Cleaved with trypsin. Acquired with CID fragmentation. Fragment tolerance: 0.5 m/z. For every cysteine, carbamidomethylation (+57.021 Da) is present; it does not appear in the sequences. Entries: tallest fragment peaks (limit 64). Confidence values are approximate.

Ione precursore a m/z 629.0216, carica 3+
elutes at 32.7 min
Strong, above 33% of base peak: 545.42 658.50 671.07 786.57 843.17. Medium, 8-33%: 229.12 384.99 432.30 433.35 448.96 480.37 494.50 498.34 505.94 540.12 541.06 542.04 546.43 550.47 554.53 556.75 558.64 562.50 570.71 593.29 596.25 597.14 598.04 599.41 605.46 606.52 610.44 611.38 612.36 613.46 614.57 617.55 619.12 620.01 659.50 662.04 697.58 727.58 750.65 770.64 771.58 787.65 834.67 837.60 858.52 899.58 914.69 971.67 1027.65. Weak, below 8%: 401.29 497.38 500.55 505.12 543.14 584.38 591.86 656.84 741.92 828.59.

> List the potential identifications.
1) VTGKNKDDLQQIISAVR: almost certain

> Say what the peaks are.
y5 = 545.42 | y6 = 658.50 | y7 = 786.57 | y15^2 = 843.17 | b12^2 = 671.07 | y4 = 432.30 | y16^3 = 596.25 | b6-H2O = 610.44 | b11^2 = 614.57 | y13^2 = 750.65 | b12-H2O^2 = 662.04 | b11-H2O^2 = 605.46 | y9 = 1027.65 | b13^2 = 727.58 | y5+i = 546.43 | y7+i = 787.65 | y6+i = 659.50 | b10^2 = 550.47 | b9 = 971.67 | y4+i = 433.35 | b8 = 858.52 | y8 = 914.69

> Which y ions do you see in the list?
y4, y5, y6, y7, y8, y9, y13, y15 and y16.